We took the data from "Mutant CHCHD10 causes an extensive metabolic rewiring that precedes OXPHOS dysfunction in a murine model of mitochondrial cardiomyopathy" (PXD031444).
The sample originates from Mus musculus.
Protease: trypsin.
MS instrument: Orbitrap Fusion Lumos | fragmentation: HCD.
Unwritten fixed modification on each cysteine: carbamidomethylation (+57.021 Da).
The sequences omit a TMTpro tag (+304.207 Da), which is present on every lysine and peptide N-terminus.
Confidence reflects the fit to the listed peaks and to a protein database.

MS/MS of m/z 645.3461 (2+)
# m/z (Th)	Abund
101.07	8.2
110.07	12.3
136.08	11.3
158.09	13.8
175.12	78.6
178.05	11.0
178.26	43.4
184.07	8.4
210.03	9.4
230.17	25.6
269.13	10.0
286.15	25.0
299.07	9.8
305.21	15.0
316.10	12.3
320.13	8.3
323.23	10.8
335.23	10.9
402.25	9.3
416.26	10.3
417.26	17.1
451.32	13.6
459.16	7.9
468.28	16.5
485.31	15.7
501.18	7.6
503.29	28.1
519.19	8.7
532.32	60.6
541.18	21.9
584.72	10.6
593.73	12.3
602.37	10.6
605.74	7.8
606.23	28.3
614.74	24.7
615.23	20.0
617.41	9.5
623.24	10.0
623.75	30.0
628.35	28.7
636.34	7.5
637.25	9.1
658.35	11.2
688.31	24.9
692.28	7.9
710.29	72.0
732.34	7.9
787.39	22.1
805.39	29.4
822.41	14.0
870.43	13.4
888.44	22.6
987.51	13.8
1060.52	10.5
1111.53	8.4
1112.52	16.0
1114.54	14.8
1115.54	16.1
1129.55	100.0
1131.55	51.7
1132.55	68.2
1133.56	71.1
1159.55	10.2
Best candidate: YW(kyn)ETVQR
Estimated confidence: 0.90
PTMs: oxidation to kynurenine on W2
Calculated monoisotopic mass: 1288.6736 Da
Precursor mass error: +3.1 ppm
Intensity explained: 25%
Backbone bonds with an ion: 6 of 6
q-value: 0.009
Protein match: Acetyl-coenzyme A synthetase 2-like, mitochondrial (Acss1, Q99NB1)
Location: 365-371
Protein's organism: Mus musculus
Precursor neutral mass: 1288.678 Da
Order not fixed by the main ion series: none
Fragment annotation: 175.12 (y1), 402.25 (y3), 503.29 (y4), 822.41 (y6), 468.28 (b1), 658.35 (b2), 787.39 (b3), 888.44 (b4), 987.51 (b5), 158.09 (y1-NH3), 286.15 (y2-NH3), 805.39 (y6-NH3), 870.43 (b4-H2O), 636.34 (p-H2O 2+), 101.07 (imm(Q)), 136.08 (imm(Y)), 305.21 (intact tag)